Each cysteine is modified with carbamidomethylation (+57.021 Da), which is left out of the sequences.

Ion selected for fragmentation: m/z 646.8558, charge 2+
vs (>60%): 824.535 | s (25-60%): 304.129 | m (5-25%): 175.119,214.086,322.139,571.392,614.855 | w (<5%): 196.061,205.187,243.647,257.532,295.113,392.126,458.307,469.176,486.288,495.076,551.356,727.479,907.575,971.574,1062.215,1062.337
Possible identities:
  SSFM[Oxidation]PGVILAVR: confident, 99%
Mods: oxidation on M4; Error: +0.9 ppm; Matched intensity: 88%; Backbone bonds with an ion: 6 of 11; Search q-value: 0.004; Precursor neutral mass: 1291.697 Da; Stretches of unproven order: S1-F3, G6-V7, L9-V11
Identified fragments:
- 824.535: y8
- 304.129: b3-H2O
- 322.139: b3
- 614.855: precursor-CH4SO^2
- 571.392: y5
- 175.119: y1
- 727.479: y7
- 469.176: b4
- 971.574: y9
- 907.575: y9-CH4SO
- 486.288: y9^2
- 295.113: int. FM[Oxidation]
- 458.307: y4
- 551.356: int. PGVILA

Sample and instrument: Proteins were subjected to digestion with trypsin. Recorded on Q Exactive.